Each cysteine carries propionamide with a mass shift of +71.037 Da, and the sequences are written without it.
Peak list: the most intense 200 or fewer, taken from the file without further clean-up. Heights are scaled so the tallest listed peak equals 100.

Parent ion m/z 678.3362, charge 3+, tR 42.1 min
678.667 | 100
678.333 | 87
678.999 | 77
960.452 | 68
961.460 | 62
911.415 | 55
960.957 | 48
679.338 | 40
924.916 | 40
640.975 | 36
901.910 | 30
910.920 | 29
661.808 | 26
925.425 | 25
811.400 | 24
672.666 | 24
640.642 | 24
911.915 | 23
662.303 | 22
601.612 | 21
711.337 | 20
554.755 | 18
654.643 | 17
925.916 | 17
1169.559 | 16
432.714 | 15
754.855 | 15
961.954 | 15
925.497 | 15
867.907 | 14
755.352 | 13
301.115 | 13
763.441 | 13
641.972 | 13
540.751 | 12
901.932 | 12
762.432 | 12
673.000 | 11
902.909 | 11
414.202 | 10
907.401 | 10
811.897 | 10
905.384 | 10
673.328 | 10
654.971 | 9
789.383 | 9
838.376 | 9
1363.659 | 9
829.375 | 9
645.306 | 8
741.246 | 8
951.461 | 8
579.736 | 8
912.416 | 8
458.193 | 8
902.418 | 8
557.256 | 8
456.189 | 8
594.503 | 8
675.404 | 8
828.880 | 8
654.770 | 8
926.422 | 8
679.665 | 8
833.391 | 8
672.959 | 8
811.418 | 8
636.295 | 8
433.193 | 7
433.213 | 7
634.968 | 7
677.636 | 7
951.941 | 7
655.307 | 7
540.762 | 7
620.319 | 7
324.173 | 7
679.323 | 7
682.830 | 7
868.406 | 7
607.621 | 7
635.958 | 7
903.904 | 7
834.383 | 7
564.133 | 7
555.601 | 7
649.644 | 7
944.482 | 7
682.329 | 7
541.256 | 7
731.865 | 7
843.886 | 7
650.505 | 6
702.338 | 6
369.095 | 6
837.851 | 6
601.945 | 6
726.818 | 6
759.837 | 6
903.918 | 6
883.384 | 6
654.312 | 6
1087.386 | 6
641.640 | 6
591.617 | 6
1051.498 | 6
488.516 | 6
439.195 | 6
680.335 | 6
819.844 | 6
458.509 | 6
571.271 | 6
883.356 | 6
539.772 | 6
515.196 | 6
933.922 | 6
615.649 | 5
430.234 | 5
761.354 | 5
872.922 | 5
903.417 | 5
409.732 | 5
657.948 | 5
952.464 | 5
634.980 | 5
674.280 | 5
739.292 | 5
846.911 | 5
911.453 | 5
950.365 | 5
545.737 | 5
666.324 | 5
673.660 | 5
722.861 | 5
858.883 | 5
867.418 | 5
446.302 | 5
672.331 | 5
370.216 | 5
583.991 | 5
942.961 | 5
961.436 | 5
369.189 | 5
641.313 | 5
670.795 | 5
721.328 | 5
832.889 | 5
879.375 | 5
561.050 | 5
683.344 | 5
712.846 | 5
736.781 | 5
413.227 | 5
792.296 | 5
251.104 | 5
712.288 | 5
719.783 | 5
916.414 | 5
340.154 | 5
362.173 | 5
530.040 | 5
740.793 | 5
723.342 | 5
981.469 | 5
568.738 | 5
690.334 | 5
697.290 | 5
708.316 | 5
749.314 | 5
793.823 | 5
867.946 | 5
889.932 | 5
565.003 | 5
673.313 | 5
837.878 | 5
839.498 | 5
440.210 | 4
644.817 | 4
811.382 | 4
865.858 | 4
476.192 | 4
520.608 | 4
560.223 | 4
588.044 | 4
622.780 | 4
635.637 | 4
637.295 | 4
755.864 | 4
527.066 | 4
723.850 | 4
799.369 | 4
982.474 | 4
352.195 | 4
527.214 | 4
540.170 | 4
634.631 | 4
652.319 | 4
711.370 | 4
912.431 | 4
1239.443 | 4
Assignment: IVSS(-18.01)SDVGHDEYSTQSLVK
Est. probability: 0.35
Other candidates: IVSSS(-18.01)DVGHDEYSTQSLVK, probability 0.35; IVS(-18.01)SSDVGHDEYSTQSLVK, probability 0.15; something else, probability 0.15
The doubt is over which residue is modified.
Precursor neutral mass: 2031.987 Da
Fragment ions, taking the likeliest candidate:
432.714: b9++
433.213: b9++ isotope
446.302: y4+
545.737: b11-H2O++
554.755: b11++
571.271: b6+
640.642: y18+++
640.975: y18+++ isotope
641.313: y18+++ 2nd isotope
644.817: y11-H2O++
645.306: y11-NH3++
652.319: b7-H2O+
670.795: b13-H2O++
672.331: precursor-H2O+++
672.666: precursor-NH3+++
673.000: precursor-NH3+++ isotope
673.313: y12-H2O++
675.404: y6+
678.333: precursor+++
678.667: precursor+++ isotope
678.999: precursor+++ 2nd isotope
679.338: precursor+++ 3rd isotope
682.329: y12++
682.830: y12++ isotope
721.328: b14-H2O++
722.861: y13-H2O++
723.342: y13-NH3++
731.865: y13++
762.432: y7+
789.383: y14++
832.889: y15++
833.391: y15++ isotope
837.851: b16++
858.883: y16-NH3++
867.418: y16++
901.910: y17-H2O++
902.418: y17-H2O++ isotope
910.920: y17++
911.415: y17++ isotope
911.915: y17++ 2nd isotope
912.416: y17++ 3rd isotope
925.497: y8+
951.461: y18-H2O++
951.941: y18-NH3++
960.452: y18++
960.957: y18++ isotope
961.436: b10-H2O+
961.460: y18++ 2nd isotope
961.954: y18++ 3rd isotope
1169.559: y10+
1363.659: y12+

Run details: The sample analysed here came from Homo sapiens. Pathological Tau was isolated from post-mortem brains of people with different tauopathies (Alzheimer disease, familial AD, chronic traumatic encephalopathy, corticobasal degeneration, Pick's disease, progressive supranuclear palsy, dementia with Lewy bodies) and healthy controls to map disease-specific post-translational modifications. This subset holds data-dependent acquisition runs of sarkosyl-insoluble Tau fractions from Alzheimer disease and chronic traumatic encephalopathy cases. Experimental condition: material: cerebral cortex; clinical group: chronic traumatic encephalopathy; extract: sarkosyl-insoluble fraction. Protease: trypsin. What were the spectra measured on? timsTOF Pro.